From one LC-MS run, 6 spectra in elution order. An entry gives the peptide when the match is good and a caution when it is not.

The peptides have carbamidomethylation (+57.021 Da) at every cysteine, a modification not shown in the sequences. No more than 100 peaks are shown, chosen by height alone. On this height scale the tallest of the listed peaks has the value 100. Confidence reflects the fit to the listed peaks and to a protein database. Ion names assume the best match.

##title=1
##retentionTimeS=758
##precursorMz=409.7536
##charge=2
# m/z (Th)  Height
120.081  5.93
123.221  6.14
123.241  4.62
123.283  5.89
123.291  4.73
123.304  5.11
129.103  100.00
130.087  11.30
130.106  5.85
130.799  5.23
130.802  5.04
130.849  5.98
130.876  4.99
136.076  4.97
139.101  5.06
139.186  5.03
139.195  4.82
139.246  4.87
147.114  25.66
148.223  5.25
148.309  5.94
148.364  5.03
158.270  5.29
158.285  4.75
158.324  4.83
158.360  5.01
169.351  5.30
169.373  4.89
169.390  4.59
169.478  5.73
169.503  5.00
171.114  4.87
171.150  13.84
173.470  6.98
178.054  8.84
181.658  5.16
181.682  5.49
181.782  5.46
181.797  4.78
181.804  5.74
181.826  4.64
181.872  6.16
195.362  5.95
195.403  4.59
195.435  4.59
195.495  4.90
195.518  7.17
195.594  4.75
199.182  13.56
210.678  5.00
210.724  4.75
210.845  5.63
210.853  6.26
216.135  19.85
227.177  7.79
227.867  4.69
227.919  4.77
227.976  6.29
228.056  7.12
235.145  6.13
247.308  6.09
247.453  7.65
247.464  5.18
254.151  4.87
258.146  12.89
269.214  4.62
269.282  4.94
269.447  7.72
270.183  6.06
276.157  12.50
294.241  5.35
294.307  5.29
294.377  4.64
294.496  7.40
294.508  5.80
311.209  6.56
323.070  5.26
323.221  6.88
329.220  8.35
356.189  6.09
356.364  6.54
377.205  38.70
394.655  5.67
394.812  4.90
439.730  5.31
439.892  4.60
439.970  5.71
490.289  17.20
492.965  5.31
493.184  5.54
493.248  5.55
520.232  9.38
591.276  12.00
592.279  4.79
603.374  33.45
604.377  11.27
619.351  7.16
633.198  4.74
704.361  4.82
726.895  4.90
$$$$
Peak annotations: y(1) 147.114 | y(2) 276.157 | y(3) 377.205 | y(4) 490.289 | y(5) 603.374 | b(2) 216.135 | b(3) 329.220 | y(1)-H2O 129.103 | y(1)-NH3 130.087 | y(2)-H2O 258.146 | b(3)-H2O 311.209 | y(1)-H2O 13C 130.106 | y(5) 13C 604.377
Possible identities:
- SKIITEK, probability 0.85
- none of these, probability 0.15
Formula: C36H67N9O12 | Calculated mass: 817.4909 Da | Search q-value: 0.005 | Organism: Kuenenia stuttgartiensis

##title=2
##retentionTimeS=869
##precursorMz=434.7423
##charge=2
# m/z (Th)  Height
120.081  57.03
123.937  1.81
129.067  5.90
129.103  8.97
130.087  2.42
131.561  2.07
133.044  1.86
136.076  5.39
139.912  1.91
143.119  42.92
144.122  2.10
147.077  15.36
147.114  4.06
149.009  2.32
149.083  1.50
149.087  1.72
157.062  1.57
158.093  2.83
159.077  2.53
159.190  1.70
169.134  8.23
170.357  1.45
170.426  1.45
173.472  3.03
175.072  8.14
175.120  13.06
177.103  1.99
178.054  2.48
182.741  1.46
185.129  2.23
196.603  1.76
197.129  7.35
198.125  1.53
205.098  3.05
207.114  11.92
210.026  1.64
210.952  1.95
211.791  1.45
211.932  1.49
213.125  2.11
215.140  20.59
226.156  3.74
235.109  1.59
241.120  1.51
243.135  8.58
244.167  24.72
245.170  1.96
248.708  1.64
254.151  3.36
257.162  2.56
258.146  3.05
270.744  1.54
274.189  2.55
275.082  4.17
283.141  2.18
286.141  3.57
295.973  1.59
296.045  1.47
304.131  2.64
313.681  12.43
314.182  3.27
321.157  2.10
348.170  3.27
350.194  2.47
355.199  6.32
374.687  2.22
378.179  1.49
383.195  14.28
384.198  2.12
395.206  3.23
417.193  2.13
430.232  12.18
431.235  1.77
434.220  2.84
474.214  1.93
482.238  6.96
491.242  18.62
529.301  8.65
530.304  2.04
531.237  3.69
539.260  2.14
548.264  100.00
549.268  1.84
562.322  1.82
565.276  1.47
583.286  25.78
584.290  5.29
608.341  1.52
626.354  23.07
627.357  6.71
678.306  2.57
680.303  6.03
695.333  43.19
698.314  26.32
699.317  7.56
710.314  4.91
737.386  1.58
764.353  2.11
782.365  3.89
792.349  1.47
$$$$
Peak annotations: y(1) 147.114 | y(2) 244.167 | y(4) 430.232 | y(5) 529.301 | y(6) 626.354 | y(6) 2+ 313.681 | b(2) 243.135 | y(1)-H2O 129.103 | y(1)-NH3 130.087 | y(2)-H2O 226.156 | y(3)-H2O 355.199 | y(6)-H2O 608.341 | y(7)-H2O 737.386 | a(2) 215.140 | y(2) 13C 245.170 | y(6) 2+ 13C 314.182 | y(4) 13C 431.235 | y(5) 13C 530.304 | y(6) 13C 627.357
Possible identities:
- IEPVGEPK, probability 0.80
- none of these, probability 0.20

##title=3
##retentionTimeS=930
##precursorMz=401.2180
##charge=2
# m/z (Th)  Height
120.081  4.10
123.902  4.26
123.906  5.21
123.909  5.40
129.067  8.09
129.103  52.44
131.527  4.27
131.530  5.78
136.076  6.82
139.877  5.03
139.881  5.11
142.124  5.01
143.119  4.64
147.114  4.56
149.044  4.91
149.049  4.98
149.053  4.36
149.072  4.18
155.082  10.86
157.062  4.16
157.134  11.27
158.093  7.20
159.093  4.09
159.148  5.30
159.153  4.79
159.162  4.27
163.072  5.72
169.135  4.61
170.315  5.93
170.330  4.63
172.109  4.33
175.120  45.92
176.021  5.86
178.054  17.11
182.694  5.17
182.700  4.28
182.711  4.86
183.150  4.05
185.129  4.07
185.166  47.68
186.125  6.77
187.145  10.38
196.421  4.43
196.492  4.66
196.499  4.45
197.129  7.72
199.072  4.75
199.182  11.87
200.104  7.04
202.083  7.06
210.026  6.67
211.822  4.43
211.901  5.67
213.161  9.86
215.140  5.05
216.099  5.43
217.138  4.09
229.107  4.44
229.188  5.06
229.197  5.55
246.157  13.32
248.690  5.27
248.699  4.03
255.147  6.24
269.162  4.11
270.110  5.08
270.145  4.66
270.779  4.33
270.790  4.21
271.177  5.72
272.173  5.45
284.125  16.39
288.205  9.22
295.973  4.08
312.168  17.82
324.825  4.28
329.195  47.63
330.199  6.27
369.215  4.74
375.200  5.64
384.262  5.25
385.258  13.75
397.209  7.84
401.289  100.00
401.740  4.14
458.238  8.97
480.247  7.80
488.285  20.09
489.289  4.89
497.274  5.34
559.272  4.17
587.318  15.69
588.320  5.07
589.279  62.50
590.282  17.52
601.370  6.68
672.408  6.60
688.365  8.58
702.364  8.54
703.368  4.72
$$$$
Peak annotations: y(1) 175.120 | y(3) 329.195 | y(4) 458.238 | y(5) 589.279 | y(6) 702.364 | b(2) 213.161 | y(1)-NH3 158.093 | y(3)-NH3 312.168 | a(2) 185.166 | EPG internal 284.125 | y(3) 13C 330.199 | y(5) 13C 590.282 | y(6) 13C 703.368
Possible identities:
- VIMEPGR, probability 0.80
- none of these, probability 0.20

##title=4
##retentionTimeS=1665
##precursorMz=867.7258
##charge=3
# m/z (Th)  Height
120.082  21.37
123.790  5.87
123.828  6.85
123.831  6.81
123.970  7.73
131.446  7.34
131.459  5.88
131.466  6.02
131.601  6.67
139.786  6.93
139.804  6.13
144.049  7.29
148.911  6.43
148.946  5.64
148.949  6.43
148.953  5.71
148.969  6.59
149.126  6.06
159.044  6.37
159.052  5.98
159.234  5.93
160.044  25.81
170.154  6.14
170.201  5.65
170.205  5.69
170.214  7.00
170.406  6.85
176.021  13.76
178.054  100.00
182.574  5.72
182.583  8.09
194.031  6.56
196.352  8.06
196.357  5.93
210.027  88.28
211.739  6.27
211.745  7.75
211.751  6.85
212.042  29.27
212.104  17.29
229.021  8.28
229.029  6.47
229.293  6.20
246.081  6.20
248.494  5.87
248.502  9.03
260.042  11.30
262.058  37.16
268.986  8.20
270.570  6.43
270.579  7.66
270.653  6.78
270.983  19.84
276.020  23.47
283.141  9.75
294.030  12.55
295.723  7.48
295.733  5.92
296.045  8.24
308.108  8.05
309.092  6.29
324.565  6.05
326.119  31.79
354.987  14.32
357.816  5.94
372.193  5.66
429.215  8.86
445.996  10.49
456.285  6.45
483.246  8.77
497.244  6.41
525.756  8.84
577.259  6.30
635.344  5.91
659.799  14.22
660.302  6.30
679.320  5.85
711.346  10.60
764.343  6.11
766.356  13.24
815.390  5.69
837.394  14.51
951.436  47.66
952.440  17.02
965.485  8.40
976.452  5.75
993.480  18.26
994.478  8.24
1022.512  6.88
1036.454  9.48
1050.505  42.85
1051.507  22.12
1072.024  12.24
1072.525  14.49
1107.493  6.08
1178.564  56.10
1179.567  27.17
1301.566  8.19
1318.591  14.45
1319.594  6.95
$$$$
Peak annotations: no ion series assigned
Possible identities: unidentified

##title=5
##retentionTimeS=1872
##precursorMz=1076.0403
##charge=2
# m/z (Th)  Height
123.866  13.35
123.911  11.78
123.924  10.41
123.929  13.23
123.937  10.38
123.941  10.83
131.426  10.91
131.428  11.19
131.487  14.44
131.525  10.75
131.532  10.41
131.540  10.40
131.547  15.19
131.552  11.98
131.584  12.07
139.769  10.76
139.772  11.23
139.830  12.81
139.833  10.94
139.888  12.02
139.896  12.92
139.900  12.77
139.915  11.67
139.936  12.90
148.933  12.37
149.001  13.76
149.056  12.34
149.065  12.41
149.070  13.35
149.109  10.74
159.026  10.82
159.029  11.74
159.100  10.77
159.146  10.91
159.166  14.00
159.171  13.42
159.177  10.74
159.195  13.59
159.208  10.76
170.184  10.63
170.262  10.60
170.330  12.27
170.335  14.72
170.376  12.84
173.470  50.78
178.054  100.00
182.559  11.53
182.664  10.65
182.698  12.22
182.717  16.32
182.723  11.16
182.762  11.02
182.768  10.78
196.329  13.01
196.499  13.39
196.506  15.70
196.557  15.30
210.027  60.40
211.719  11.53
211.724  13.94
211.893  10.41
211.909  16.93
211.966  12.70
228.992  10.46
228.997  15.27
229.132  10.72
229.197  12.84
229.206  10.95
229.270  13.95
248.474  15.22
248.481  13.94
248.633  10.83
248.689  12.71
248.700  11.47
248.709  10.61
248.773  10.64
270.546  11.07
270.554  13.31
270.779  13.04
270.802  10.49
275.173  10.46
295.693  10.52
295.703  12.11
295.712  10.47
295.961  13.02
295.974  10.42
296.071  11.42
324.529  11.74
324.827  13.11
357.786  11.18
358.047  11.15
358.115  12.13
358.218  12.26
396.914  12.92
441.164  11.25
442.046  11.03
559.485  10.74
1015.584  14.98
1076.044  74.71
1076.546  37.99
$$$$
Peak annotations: y(3) 275.173 | y(10) 1015.584 | b(4) 441.164 | p 2+ 1076.044 | p 2+ 13C 1076.546
Possible identities:
- [Gln->pyro-Glu]-QAEEFNPSHIALSDLQLAGK, probability 0.35
- none of these, probability 0.65

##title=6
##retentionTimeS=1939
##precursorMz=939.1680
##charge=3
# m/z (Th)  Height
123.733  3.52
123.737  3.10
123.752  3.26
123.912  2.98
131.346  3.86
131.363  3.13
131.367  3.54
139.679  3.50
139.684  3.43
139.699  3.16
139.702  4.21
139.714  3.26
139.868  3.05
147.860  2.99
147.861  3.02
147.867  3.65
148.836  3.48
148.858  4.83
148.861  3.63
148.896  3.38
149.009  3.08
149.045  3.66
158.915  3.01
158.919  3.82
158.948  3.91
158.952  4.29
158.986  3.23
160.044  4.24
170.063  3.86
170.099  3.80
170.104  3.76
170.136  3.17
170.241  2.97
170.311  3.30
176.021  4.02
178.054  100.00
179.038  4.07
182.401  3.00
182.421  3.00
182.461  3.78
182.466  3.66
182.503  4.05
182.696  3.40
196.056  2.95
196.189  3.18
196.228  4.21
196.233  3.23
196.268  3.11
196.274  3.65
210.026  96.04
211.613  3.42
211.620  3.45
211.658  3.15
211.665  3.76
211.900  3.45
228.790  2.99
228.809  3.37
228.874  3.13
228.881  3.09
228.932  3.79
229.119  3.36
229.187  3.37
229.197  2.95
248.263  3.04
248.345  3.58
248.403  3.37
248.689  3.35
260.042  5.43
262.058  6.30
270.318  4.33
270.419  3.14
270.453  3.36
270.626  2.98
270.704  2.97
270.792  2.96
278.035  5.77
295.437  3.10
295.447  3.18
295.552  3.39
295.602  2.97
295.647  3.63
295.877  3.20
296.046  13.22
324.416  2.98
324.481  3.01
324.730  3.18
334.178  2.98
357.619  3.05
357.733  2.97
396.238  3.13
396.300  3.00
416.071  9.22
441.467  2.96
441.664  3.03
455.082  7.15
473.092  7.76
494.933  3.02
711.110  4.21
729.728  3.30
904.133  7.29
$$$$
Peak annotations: no ion series assigned
Possible identities: no peptide assigned

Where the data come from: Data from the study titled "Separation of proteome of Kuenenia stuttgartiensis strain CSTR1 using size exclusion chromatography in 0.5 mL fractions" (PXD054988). Material from Candidatus Kuenenia stuttgartensis was analysed. Sample details: run type: fraction series; strain: CSTR1; material: cell extract; extract: size exclusion fraction F17 (0.5 mL); fraction: F17. Digestion protease: trypsin. Mass spectrometer Orbitrap Fusion, fragmentation HCD.